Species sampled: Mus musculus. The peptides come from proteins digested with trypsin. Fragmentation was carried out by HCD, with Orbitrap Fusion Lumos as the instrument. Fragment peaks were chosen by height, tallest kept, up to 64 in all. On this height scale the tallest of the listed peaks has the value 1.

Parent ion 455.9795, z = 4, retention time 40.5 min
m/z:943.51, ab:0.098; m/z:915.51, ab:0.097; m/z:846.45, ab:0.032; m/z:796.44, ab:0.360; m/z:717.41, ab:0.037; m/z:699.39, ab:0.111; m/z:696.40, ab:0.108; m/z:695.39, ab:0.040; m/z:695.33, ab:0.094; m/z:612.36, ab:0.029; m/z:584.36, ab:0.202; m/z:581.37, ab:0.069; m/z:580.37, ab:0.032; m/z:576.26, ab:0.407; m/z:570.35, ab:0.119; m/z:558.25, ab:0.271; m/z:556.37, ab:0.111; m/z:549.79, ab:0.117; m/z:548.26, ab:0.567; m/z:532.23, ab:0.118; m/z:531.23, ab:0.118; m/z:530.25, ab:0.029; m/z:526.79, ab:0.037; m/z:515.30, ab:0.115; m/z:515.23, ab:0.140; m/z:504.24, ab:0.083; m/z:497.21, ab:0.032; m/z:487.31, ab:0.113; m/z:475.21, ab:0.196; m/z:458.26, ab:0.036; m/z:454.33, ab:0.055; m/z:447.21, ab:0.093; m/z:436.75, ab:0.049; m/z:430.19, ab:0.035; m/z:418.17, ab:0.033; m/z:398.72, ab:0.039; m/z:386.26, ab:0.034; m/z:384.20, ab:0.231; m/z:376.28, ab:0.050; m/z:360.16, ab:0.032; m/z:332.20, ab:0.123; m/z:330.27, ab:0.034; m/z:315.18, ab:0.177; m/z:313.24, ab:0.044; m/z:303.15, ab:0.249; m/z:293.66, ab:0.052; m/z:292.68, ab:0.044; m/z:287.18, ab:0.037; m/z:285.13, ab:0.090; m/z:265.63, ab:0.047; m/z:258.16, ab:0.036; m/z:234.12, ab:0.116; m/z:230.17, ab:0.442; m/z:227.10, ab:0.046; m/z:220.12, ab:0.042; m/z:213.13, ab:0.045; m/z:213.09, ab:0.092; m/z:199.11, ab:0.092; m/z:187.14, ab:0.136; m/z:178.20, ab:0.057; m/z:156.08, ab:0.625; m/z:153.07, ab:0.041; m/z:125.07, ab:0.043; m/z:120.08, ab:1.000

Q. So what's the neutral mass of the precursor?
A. Computed: 1819.889 Da. Method: (m/z − 1.00728) × 4.

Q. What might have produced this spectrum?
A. RTGC[+57.0215]TFPEK[+229.1629]PDFH (prob. 99%)

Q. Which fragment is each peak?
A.
immonium F	120.08
y1	156.08
a5	548.26
whole tag	230.17
b5	576.26
int(PEK[+229.1629]PD)	796.44
b5-H2O	558.25
y2	303.15
int(PEK[+229.1629])	584.36
b4	475.21
b3	315.18
y4	515.23
int(K[+229.1629]PD)	570.35
y7++	549.79
int(EK[+229.1629])	487.31
int(EK[+229.1629]PD)	699.39
int(PEK[+229.1629]PDF)	943.51
a4	447.21
int(PE-CO)	199.11
int(PD)	213.09
y2-H2O	285.13
y5++	436.75
int(PE)	227.10
a3	287.18
int(K[+229.1629]PDF)	717.41
b2	258.16
y3	418.17
int(PDF)	360.16
y4-H2O	497.21

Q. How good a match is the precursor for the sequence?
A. Expected m/z 455.9792; deviation +0.6 ppm.